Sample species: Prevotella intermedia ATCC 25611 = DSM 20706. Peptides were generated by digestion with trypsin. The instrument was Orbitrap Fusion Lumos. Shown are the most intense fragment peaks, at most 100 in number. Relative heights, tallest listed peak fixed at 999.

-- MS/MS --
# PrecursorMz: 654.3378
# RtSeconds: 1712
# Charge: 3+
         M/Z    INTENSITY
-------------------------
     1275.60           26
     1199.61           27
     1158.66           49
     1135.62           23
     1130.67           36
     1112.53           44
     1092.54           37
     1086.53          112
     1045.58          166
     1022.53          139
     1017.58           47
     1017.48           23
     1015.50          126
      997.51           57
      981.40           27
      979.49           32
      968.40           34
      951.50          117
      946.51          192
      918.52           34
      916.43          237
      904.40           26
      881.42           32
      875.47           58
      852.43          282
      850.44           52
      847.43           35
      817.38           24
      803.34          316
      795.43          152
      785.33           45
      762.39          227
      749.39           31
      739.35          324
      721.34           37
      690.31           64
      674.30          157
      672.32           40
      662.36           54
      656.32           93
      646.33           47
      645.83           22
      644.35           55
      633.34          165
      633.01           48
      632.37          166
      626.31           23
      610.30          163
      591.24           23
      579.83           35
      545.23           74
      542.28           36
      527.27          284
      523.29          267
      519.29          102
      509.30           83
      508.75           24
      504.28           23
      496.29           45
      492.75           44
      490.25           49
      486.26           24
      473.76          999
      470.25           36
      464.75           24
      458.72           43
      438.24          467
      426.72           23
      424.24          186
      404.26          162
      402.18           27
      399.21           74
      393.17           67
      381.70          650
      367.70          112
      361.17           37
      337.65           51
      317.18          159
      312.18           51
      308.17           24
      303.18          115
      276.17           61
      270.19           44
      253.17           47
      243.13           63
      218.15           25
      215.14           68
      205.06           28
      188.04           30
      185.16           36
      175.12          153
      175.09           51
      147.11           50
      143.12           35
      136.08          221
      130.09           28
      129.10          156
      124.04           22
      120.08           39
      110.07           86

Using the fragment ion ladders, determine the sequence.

The neutral mass calculated from the precursor m/z 654.3378 and charge 3+ is 1959.992 Da.

Series: y; read from: C-terminus; start: water plus a proton (19.018):
y1 175.12: +156.10 = R
y2 312.18: +137.06 = H
y3 399.21: +87.03 = S
y4 470.25: +71.04 = A
y5 527.27: +57.02 = G
y6 674.30: +147.03 = M(+15.99)
y7 803.34: +129.04 = E
y8 916.43: +113.09 = L/I
y9 1015.50: +99.07 = V
y10 1086.53: +71.03 = A
y11 1199.61: +113.08 = L/I
From the final y ion to the full peptide (MH+): 761.39 = residues left unassigned

From the N-terminus, the b series, with one proton (1.007) as its origin:
b2 270.19: +269.18 = tentatively L/I + R, order unknown
b4 496.29: +226.10 = tentatively E + P, order unknown
b5 633.34: +137.05 = H
b6 762.39: +129.05 = E
b7 875.47: +113.08 = L/I
b8 946.51: +71.04 = A
b9 1045.58: +99.07 = V
b10 1158.66: +113.08 = L/I

Result: (269.18 Da)(226.10 Da)HELAVLEM[+15.9949]GASHR, incomplete where a mass is shown. L is written for L/I.

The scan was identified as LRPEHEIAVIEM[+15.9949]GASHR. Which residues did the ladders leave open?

- LR: calculated 269.185, observed 269.18
- PE: calculated 226.095, observed 226.10
Peptide mass: 1959.995 Da (calculated).

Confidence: firm
Marked peaks: y1+ = 175.12, y2+ = 312.18, y3+ = 399.21, y4+ = 470.25, y5+ = 527.27, y6+ = 674.30, y6++ = 337.65, y7+ = 803.34, y7++ = 402.18, y8+ = 916.43, y8++ = 458.72, y9+ = 1015.50, y10+ = 1086.53, y11+ = 1199.61, b2+ = 270.19, b4+ = 496.29, b5+ = 633.34, b5++ = 317.18, b6+ = 762.39, b6++ = 381.70, b7+ = 875.47, b7++ = 438.24, b8+ = 946.51, b8++ = 473.76, b9+ = 1045.58, b9++ = 523.29, b10+ = 1158.66, b10++ = 579.83, b11++ = 644.35, y6-CH4SO+ = 610.30, y7-CH4SO+ = 739.35, y7-H2O+ = 785.33, y7-H2O++ = 393.17, y8-CH4SO+ = 852.43, y8-CH4SO++ = 426.72, y9-CH4SO+ = 951.50, y10-CH4SO+ = 1022.53, y11-CH4SO+ = 1135.62, y12-NH3++ = 656.32, b2-NH3+ = 253.17, b5-H2O++ = 308.17, b8-H2O++ = 464.75, a8+ = 918.52, a9+ = 1017.58, a10+ = 1130.67, p-CH4SO+++ = 633.01, int M[+15.9949]G = 205.06, int EI-CO = 215.14, int EI = 243.13, Imm-H = 110.07